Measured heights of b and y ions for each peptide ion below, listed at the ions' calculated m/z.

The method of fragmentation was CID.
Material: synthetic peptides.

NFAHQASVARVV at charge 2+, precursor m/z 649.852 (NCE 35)
(262.1186 4%) b2
(333.1557 3%) b3
(373.2558 9%) y3
(444.2929 19%) y4
(463.7276 1%) b9^2
(470.2146 30%) b4
(483.7776 41%) y9^2
(519.2961 18%) y10^2
(541.7781 76%) b10^2
(543.3613 16%) y5
(591.3123 100%) b11^2
(592.8304 14%) y11^2
(598.2732 31%) b5
(630.3933 38%) y6
(669.3104 18%) b6
(701.4304 70%) y7
(756.3423 4%) b7
(829.4890 67%) y8
(855.4108 9%) b8
(926.4479 9%) b9
(966.5479 28%) y9
(1037.5851 4%) y10

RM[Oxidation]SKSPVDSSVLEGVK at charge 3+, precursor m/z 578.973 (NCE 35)
(303.2027 29%) y3
(304.1438 10%) b2
(352.1814 5%) b6^2
(391.1758 5%) b3
(401.7156 38%) b7^2
(432.2453 10%) y4
(459.2291 100%) b8^2
(502.7451 14%) b9^2
(519.2708 62%) b4
(545.3293 29%) y5
(546.2611 19%) b10^2
(565.3086 62%) y11^2
(595.7953 10%) b11^2
(606.3028 29%) b5
(608.8246 14%) y12^2
(644.3978 29%) y6
(652.3373 14%) b12^2
(703.3556 10%) b6
(716.8586 24%) b13^2
(731.4298 38%) y7
(745.3694 43%) b14^2
(794.9036 24%) b15^2
(802.4240 10%) b7
(818.4618 95%) y8
(933.4888 95%) y9
(1032.5571 10%) y10
(1129.6100 5%) y11

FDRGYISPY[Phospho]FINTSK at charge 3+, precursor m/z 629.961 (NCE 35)
(449.2354 2%) y4
(525.2388 100%) y8^2
(568.7548 17%) y9^2
(590.2472 2%) b9^2
(709.3879 2%) y6
(720.3234 1%) b11^2
(752.3726 13%) b6
(839.4046 31%) b7
(1049.4703 4%) y8

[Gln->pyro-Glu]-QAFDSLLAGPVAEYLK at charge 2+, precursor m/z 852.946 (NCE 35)
(423.2602 5%) y3
(438.7449 1%) y8^2
(445.1718 2%) b4
(532.2038 3%) b5
(552.3028 6%) y4
(623.3399 6%) y5
(630.8635 1%) y12^2
(645.2878 12%) b6
(688.3770 2%) y13^2
(722.4083 2%) y6
(758.3719 37%) b7
(761.9112 2%) y14^2
(797.4298 2%) y15^2
(819.4611 24%) y7
(829.4091 70%) b8
(876.4825 100%) y8
(886.4305 15%) b9
(947.5197 36%) y9
(1060.6038 15%) y10
(1082.5516 4%) b11
(1153.5887 5%) b12
(1173.6877 2%) y11
(1260.7198 1%) y12
(1282.6313 3%) b13
(1445.6947 2%) b14
(1558.7788 6%) b15

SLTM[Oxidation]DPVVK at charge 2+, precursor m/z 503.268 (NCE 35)
(147.1128 2%) y1
(201.1234 10%) b2
(246.1812 2%) y2
(302.1711 5%) b3
(403.2098 100%) y7^2
(442.3024 18%) y4
(449.2065 3%) b4
(459.7519 6%) y8^2
(557.3293 11%) y5
(564.2334 8%) b5
(704.3647 14%) y6
(760.3546 3%) b7
(805.4124 54%) y7
(859.4230 20%) b8

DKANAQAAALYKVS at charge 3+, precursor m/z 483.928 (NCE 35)
(205.1183 4%) y2
(244.1292 2%) b2
(305.1840 3%) y5^2
(314.6561 2%) b6^2
(315.1663 1%) b3
(333.2133 4%) y3
(340.7025 5%) y6^2
(350.1747 5%) b7^2
(376.2211 3%) y7^2
(385.6932 9%) b8^2
(411.7396 3%) y8^2
(421.2118 21%) b9^2
(429.2092 1%) b4
(475.7689 13%) y9^2
(496.2766 26%) y4
(500.2463 2%) b5
(559.2855 3%) b11^2
(568.3090 2%) y11^2
(603.8275 1%) y12^2
(609.3607 19%) y5
(623.3329 38%) b12^2
(628.3049 3%) b6
(672.8671 100%) b13^2
(680.3978 13%) y6
(699.3420 4%) b7
(751.4349 3%) y7
(770.3792 4%) b8
(841.4163 5%) b9
(1117.5636 2%) b11

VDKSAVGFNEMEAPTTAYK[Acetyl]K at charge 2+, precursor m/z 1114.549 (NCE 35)
(317.2183 3%) y2
(343.1976 4%) b3
(430.2296 5%) b4
(480.2816 14%) y3
(501.2667 10%) b5
(524.2589 2%) b10^2
(551.3188 8%) y4
(589.7792 1%) b11^2
(591.2972 3%) y10^2
(600.3351 29%) b6
(652.3665 9%) y5
(655.8185 1%) y11^2
(657.3566 6%) b7
(689.8190 2%) b13^2
(738.3454 17%) b14^2
(753.4141 5%) y6
(786.3741 7%) y13^2
(788.8692 1%) b15^2
(804.4250 21%) b8
(814.8849 6%) y14^2
(839.3931 16%) b16^2
(850.4669 97%) y7
(918.4680 8%) b9
(921.5040 71%) y8
(943.4537 3%) y17^2
(956.4433 4%) b18^2
(1007.5012 81%) y18^2
(1041.4961 10%) b19^2
(1047.5105 21%) b10
(1050.5466 58%) y9
(1065.0146 6%) y19^2
(1178.5510 10%) b11
(1181.5870 35%) y10
(1307.5936 34%) b12
(1310.6296 16%) y11
(1378.6307 57%) b13
(1424.6726 50%) y12
(1475.6835 2%) b14
(1571.7410 23%) y13
(1576.7312 7%) b15
(1628.7625 100%) y14
(1677.7788 6%) b16
(1727.8309 26%) y15
(1748.8159 14%) b17
(1798.8680 18%) y16
(1885.9000 12%) y17
(1911.8793 12%) b18

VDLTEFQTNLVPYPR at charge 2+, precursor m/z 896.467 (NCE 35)
(272.1717 3%) y2
(435.2350 2%) y3
(532.2878 100%) y4
(558.2770 2%) b5
(631.3562 28%) y5
(705.3454 2%) b6
(744.4403 3%) y6
(833.4039 4%) b7
(858.4832 4%) y7
(934.4517 1%) b8
(959.5309 5%) y8
(1048.4945 2%) b9
(1087.5895 4%) y9
(1161.5786 18%) b10
(1234.6578 6%) y10
(1260.6471 53%) b11
(1357.6998 1%) b12
(1363.7004 1%) y11
(1520.7632 5%) b13

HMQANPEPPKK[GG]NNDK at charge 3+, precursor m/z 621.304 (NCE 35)
(199.0863 2%) b3^2
(269.1067 9%) b2
(291.6263 2%) b5^2
(340.1527 3%) b6^2
(397.1653 2%) b3
(404.6740 2%) b7^2
(468.2024 3%) b4
(479.2592 2%) y7^2
(490.2256 1%) y4
(527.7856 100%) y8^2
(565.7742 2%) b10^2
(582.2453 30%) b5
(640.8333 6%) y10^2
(697.8548 2%) y11^2
(732.3635 2%) y5
(733.3734 8%) y12^2
(797.4026 20%) y13^2
(808.3406 35%) b7
(858.3995 7%) b14^2
(860.4584 1%) y6
(862.9229 25%) y14^2
(957.5112 5%) y7
(1054.5640 20%) y8